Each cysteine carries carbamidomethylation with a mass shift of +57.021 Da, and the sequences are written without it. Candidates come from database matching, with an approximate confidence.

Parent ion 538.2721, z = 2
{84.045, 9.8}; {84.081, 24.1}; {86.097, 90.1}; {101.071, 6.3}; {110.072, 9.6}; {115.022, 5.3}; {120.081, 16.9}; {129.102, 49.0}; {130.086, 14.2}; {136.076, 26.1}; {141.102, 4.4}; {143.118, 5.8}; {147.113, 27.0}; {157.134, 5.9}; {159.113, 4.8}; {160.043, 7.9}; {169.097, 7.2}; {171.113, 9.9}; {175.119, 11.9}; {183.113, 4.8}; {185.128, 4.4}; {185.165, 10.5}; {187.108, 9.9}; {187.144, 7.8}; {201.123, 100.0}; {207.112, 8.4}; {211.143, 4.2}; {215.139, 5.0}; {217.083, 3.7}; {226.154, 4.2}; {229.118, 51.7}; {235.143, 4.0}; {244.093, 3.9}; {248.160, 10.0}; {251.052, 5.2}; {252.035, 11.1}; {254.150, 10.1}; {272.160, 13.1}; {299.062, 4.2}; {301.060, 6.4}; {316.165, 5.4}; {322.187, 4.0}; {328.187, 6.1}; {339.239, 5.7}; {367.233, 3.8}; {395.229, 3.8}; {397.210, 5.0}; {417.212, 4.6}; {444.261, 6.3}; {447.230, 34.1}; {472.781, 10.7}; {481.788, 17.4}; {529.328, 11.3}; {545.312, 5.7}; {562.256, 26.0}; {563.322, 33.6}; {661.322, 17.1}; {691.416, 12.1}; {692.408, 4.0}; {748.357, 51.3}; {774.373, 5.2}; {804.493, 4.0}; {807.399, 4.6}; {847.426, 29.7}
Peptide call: DIVSVDGSQR
Confidence: very strong, 99%
Precursor mass error: -0.8 ppm | Matched intensity: 50% | Backbone bonds with an ion: 6 of 9 | Measured neutral mass: 1074.530 Da
Fragment assignments: 84.045 [imm. Q-NH3]; 86.097 [imm. L/I]; 101.071 [imm. Q]; 159.113 [internal VS-CO]; 169.097 [internal VS-H2O]; 175.119 [y1]; 187.108 [internal VS]; 201.123 [a2]; 229.118 [b2]; 328.187 [b3]; 397.210 [b4-H2O]; 447.230 [y4]; 562.256 [y5]; 661.322 [y6]; 748.357 [y7]; 847.426 [y8]
Looks chimeric with: LGTLKPAFTK, charge 2, m/z 538.33; its peaks: 147.113 [y1]; 171.113 [b2]; 248.160 [y2]; 272.160 [b3]; 395.229 [y3]; 563.322 [y5]; 691.416 [y6]; 804.493 [y7]

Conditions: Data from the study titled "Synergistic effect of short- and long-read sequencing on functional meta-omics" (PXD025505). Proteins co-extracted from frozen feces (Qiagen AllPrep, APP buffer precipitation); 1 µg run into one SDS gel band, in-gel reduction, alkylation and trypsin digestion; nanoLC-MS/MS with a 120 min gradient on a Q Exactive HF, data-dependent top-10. Experimental condition: organism: human gut metagenome; material: feces; clinical group: healthy; extract: protein fraction from sequential DNA/RNA/protein extraction, in-gel tryptic digest. Enzymatic digestion was performed using trypsin. Instrument: Q Exactive HF.